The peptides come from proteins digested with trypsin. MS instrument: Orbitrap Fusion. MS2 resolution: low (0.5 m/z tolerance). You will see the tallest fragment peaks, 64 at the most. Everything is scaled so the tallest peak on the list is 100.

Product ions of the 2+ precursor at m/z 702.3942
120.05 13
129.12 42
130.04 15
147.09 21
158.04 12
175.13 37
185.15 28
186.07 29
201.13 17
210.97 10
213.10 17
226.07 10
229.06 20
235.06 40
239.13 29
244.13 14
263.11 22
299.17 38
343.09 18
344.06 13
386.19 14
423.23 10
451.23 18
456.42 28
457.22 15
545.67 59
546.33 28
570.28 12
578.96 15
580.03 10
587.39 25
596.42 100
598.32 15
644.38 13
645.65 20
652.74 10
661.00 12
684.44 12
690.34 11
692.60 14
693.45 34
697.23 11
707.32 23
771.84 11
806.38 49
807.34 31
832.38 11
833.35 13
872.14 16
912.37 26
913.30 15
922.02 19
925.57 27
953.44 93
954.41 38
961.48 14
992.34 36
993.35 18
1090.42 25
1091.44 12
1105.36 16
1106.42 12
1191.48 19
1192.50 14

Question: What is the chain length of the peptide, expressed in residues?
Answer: It has 11 residues.

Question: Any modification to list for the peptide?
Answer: No reportable modification.

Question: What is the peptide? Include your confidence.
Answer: LVTHFVQEFKR
P(correct): 99%

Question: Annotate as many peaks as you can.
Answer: y1+ +R at 175.13 | y5+ at 707.32 | y6+ +V at 806.38 | y7+ +F at 953.44 | y8+ +H at 1090.42 | y8++ at 545.67 | y9+ +T at 1191.48 | y9++ at 596.42 | b2+ +LV at 213.10 | b4+ +TH at 451.23 | b5+ +F at 598.32 | b6+ +V at 697.23 | y1-NH3+ at 158.04 | y5-NH3+ at 690.34 | a2+ at 185.15 | a4+ at 423.23 | a5+ at 570.28 | p-H2O++ at 693.45 | Imm-F at 120.05 | y6+ M+1 at 807.34 | y8+ M+1 at 1091.44 | y9+ M+1 at 1192.50

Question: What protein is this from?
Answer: Heat shock 70 kDa protein cognate 4 (Hsc70-4, P11147, Drosophila melanogaster), residues 237 to 247.

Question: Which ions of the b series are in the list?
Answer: b2, b4, b5 and b6.